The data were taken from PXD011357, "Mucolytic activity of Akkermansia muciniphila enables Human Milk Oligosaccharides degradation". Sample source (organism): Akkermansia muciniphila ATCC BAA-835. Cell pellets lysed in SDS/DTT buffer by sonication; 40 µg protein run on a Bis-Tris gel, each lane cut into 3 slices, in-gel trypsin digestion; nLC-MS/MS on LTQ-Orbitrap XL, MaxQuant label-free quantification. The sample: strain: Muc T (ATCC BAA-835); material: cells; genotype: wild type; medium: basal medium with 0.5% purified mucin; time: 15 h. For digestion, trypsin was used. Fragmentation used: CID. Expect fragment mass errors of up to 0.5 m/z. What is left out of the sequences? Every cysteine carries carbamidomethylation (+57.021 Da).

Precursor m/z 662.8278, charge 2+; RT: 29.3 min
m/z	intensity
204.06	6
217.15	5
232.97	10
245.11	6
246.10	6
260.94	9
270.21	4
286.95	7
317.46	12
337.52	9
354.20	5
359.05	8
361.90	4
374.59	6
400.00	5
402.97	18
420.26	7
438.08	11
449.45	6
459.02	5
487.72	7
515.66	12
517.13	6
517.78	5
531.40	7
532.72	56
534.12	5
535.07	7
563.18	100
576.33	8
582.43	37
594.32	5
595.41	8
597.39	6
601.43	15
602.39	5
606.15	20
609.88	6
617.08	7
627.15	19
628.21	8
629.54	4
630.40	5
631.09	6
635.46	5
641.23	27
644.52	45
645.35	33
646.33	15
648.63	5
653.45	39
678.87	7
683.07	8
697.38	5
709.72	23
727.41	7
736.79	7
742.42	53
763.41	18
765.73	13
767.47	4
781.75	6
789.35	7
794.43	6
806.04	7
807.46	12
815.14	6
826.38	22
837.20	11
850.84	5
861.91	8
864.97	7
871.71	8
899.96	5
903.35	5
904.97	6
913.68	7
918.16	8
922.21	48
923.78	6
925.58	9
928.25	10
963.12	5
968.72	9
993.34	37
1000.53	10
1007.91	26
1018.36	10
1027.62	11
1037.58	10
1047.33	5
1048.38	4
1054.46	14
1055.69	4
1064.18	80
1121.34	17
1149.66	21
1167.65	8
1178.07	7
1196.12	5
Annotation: {"204.06": "y(2) +GK", "807.46": "y(7)", "922.21": "y(8) +D", "993.34": "y(9) +A", "1064.18": "y(10) +A", "532.72": "y(10)^2+", "606.15": "y(11)^2+ +F", "260.94": "b(2) +LF", "402.97": "b(4) +AA", "1121.34": "b(10)", "1047.33": "y(10)-NH3", "232.97": "a(2)", "653.45": "prec-H2O^2+"}
Ranking:
- LFAADM(ox)EDVLGK	0.99
Mods: oxidation on M6; Monoisotopic mass: 1323.6381 Da; Precursor error: +2.3 ppm; Matched intensity: 27%; Cleavages seen: 6 of 11; From protein: Beta-hexosaminidase Amuc_2136 (Amuc_2136, B2UPR7); Position in protein: 145-156; Protein's organism: Akkermansia muciniphila; Observed mass: 1323.641 Da; Residues whose order the peaks leave open: M6-L10, G11-K12